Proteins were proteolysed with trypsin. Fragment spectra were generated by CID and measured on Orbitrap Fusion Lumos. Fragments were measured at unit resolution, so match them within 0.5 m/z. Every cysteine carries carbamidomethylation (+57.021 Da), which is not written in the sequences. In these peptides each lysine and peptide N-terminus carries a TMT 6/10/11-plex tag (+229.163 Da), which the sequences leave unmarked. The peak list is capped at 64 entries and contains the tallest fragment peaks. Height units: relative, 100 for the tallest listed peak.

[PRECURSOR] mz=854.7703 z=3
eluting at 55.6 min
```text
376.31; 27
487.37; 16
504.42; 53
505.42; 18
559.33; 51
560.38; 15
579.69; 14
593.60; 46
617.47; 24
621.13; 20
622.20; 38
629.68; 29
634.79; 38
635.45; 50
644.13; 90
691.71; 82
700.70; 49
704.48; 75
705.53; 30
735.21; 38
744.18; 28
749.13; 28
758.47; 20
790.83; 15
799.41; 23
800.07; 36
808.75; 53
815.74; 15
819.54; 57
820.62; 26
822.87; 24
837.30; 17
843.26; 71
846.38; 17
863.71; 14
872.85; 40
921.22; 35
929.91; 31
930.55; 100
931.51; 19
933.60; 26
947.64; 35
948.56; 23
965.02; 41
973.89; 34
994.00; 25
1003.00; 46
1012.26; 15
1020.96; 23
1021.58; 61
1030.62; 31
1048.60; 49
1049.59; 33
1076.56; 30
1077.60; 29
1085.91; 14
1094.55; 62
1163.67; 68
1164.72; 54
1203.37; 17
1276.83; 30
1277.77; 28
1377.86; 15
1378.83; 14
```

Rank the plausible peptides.
TLDSSAEDHTLSEQDSIQK
Conf.: 0.99

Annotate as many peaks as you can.
b10++ (644.13), y4 (704.48), y8 (1163.67), y5 (819.54), y8 13C (1164.72), b13++ (808.75), y2 (504.42), b3 (559.33), b11++ (700.70), b8 (1048.60), b9++ (593.60), b14++ (872.85), y6 (947.64), b16++ (973.89), b8 13C (1049.59), b15++ (929.91), y7 (1076.56), y4 13C (705.53), y9 (1276.83), y11-H2O++ (749.13), b12++ (744.18), y9 13C (1277.77), y1 (376.31), y5 13C (820.62), b7 (933.60), y3 (617.47), b13-H2O++ (799.41), y6 13C (948.56), y2 13C (505.42), y2-NH3 (487.37), y12++ (815.74), y10 (1377.86), b3 13C (560.38), y10 13C (1378.83)

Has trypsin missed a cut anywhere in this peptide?
No site was missed.

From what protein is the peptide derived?
Myoneurin (MYNN, Q9NPC7), residues 528 to 546.